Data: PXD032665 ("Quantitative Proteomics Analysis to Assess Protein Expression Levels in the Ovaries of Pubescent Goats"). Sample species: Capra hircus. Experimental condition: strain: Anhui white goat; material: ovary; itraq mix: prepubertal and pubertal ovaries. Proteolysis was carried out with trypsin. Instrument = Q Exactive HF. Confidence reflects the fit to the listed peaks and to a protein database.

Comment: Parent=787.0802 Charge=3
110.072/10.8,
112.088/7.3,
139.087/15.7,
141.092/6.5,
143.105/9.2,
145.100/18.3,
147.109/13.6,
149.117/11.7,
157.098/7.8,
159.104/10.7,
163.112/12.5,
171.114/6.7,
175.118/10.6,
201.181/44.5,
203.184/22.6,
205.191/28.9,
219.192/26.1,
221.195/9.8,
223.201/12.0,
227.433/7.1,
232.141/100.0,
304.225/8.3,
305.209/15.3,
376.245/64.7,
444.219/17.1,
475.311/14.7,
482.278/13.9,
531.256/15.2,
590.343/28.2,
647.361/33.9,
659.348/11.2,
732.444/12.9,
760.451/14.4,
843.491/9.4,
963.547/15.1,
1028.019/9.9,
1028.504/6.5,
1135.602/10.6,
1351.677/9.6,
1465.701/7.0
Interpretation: (itraq8)-AVDGITFSEGDK(itraq8)SPDGR
Estimated confidence: confident
Monoisotopic mass: 2358.2277 Da
Share of listed intensity explained: 54%
Residues the ladder does not order: T6-F7, S8-E9, G10-D11, P14-D15
Explained peaks:
| m/z | ion |
|---|---|
| 112.088 | immonium R-NH3 |
| 171.114 | internal-GI |
| 175.118 | y1 |
| 232.141 | y2 |
| 305.209 | cleaved tag |
| 376.245 | b1 |
| 444.219 | y4 |
| 475.311 | b2 |
| 482.278 | y6++ |
| 531.256 | y5 |
| 590.343 | b3 |
| 647.361 | b4 |
| 760.451 | b5 |
| 843.491 | b6-H2O |
| 963.547 | y6 |
| 1135.602 | y8 |
| 1351.677 | y10 |